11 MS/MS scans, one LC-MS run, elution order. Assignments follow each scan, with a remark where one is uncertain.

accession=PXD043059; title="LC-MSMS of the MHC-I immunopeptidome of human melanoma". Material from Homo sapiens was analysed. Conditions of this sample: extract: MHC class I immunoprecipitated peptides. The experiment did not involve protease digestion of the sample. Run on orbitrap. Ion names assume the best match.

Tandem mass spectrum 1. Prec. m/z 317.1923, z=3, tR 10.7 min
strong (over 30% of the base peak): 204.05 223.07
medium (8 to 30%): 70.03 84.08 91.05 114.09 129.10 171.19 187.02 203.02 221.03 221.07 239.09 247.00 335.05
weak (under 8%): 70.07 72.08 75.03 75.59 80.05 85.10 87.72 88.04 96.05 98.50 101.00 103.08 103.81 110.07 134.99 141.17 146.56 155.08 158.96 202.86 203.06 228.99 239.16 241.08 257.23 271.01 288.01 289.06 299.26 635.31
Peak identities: no assignments
Putative peptide: unassigned

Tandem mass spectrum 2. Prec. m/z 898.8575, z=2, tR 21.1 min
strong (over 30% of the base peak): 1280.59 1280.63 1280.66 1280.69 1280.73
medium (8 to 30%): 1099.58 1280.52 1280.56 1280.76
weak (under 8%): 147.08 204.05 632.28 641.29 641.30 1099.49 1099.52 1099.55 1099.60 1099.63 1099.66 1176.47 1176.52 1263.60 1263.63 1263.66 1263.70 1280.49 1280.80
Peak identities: no assignments
Putative peptide: unidentified

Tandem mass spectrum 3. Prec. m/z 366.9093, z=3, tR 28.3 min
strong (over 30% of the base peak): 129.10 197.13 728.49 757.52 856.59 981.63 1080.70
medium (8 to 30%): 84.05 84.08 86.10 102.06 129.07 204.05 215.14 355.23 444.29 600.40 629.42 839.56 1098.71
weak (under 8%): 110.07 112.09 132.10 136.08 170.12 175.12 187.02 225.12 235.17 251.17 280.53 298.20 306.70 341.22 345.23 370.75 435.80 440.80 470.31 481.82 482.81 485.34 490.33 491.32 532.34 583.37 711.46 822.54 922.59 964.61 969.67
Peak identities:
444.29	y_4
600.40	y_5
728.49	y_6
856.59	y_7
969.67	y_8
485.34	y_8++
981.63	b_8
491.32	b_8++
583.37	y_5-NH3
711.46	y_6-NH3
839.56	y_7-NH3
225.12	b_2-H2O
964.61	b_8-NH3
482.81	b_8-NH3++
102.06	a_1
215.14	a_2
1098.71	precursor
84.05	E-H2O immonium
84.08	K-NH3 immonium
86.10	L/I immonium
112.09	R-NH3 immonium
Putative peptide: EIKKRGIRV, confident, 99%
PTMs: none; Mass error: +2.5 ppm; Cleavages seen: 6 of 8

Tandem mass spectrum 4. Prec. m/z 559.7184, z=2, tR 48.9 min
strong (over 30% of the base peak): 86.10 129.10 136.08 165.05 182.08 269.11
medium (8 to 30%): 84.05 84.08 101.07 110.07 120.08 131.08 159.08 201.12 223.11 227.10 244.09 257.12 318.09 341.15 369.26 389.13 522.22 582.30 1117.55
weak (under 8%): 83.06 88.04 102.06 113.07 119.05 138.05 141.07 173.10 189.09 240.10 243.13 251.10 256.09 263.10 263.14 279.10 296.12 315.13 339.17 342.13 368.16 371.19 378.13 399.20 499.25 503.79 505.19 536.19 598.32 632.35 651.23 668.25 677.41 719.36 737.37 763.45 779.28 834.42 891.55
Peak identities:
182.08	y_1
269.11	y_2
159.08	b_2
389.13	b_4
536.19	b_5
651.23	b_6
779.28	b_7
251.10	y_2-H2O
141.07	b_2-H2O
256.09	b_3-H2O
131.08	a_2
315.13	int(DQA)
318.09	int(SDD)
378.13	int(DDF)
84.05	Q-NH3 immonium
88.04	D immonium
101.07	Q immonium
120.08	F immonium
136.08	Y immonium
Putative peptide: ASDDFDQASY, confident, 99%
PTMs: none; Mass error: +2.0 ppm; Cleavages seen: 7 of 9

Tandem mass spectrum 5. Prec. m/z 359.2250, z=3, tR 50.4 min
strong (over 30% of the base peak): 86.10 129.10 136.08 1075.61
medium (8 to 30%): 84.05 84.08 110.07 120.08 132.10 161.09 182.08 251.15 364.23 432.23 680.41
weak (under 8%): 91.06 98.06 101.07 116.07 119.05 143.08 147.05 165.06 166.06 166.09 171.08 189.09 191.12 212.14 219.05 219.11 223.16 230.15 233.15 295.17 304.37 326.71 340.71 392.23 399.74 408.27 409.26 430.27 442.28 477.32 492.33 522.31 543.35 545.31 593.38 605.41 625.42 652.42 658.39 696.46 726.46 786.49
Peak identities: no assignments
Putative peptide: unknown

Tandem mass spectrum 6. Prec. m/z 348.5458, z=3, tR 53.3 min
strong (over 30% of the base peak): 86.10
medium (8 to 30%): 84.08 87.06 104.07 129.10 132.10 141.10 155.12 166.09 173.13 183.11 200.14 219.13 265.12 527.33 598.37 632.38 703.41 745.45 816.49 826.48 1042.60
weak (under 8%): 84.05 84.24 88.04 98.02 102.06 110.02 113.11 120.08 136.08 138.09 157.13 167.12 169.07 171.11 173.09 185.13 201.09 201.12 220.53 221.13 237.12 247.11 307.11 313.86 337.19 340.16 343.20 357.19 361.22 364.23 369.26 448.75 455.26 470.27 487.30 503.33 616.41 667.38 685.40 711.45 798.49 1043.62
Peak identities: no assignments
Putative peptide: unknown

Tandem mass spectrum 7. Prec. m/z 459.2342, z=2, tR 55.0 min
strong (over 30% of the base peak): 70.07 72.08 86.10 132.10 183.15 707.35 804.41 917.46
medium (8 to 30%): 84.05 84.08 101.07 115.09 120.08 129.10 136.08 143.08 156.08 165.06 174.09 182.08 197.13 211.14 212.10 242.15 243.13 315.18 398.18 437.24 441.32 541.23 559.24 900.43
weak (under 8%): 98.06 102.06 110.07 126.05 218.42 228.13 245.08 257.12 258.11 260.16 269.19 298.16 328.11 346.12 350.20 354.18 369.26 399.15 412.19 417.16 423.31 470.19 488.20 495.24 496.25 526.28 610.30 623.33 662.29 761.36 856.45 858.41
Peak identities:
132.10	y_1
260.16	y_2
143.08	b_2
258.11	b_3
488.20	b_5
559.24	b_6
242.15	y_2-H2O
243.13	y_2-NH3
470.19	b_5-H2O
541.23	b_6-H2O
115.09	a_2
917.46	precursor
328.11	int(DET-H2O)
346.12	int(DET)
417.16	int(ADET)
72.08	V immonium
84.05	E-H2O immonium
86.10	L/I immonium
101.07	Q immonium
102.06	E immonium
Putative peptide: AADETAVQL, probable, 95%
PTMs: none; Mass error: +4.0 ppm; Cleavages seen: 6 of 8

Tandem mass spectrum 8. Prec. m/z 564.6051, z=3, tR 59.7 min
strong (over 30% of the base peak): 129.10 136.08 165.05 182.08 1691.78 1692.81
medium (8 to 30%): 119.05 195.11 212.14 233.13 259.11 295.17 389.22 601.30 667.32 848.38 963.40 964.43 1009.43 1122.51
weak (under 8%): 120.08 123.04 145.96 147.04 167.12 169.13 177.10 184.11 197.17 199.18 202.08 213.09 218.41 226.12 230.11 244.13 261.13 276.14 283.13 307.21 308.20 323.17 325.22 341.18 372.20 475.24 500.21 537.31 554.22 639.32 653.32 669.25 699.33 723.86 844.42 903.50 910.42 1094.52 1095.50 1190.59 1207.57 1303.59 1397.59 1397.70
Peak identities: no assignments
Putative peptide: no reliable match

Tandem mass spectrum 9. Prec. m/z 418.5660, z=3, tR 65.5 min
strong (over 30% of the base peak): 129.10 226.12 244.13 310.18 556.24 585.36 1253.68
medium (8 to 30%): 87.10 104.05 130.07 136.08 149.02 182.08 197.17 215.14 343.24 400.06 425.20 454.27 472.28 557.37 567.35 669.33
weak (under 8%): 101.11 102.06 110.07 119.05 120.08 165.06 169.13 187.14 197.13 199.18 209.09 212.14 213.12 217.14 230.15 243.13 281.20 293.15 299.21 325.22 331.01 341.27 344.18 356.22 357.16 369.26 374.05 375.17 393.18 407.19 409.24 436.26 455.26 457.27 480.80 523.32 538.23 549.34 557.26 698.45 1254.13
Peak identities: no assignments
Putative peptide: no peptide assigned

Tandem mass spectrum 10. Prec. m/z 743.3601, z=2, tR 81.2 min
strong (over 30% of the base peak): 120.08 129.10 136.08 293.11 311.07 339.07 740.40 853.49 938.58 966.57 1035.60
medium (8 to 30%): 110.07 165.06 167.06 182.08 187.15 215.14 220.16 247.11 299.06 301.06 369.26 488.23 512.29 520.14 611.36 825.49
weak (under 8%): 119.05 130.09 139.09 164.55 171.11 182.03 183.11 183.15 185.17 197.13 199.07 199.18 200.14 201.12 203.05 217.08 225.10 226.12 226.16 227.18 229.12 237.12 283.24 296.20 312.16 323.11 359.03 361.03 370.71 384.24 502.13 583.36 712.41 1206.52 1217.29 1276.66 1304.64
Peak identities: no assignments
Putative peptide: no confident match

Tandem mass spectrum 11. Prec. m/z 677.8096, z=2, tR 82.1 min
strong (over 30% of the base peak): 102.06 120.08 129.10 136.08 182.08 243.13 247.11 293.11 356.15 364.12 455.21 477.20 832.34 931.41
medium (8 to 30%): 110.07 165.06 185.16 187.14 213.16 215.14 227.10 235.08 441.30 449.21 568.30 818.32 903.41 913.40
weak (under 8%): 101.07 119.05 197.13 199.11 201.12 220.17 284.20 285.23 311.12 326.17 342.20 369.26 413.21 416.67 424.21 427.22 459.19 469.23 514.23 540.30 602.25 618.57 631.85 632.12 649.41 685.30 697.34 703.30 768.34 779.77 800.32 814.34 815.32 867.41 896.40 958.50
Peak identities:
182.08	y_1
311.12	y_2
424.21	y_3
235.08	b_2
364.12	b_3
477.20	b_4
703.30	b_6
832.34	b_7
931.41	b_8
293.11	y_2-H2O
413.21	b_4-CH4SO
459.19	b_4-H2O
768.34	b_7-CH4SO
867.41	b_8-CH4SO
913.40	b_8-H2O
449.21	a_4
903.41	a_8
185.16	int(VL-CO)
199.11	int(PE-CO)
213.16	int(VL)
215.14	int(EL-CO)
227.10	int(PE)
243.13	int(EL)
342.20	int(EVL)
356.15	int(PEE)
455.21	int(PEEV)
469.23	int(ELPE)
568.30	int(PEEVL)
697.34	int(PEEVLE)
102.06	E immonium
136.08	Y immonium
Putative peptide: M[Oxidation]SELPEEVLEY, confident, 99%
PTMs: oxidation on M1; Mass error: +2.7 ppm; Cleavages seen: 8 of 10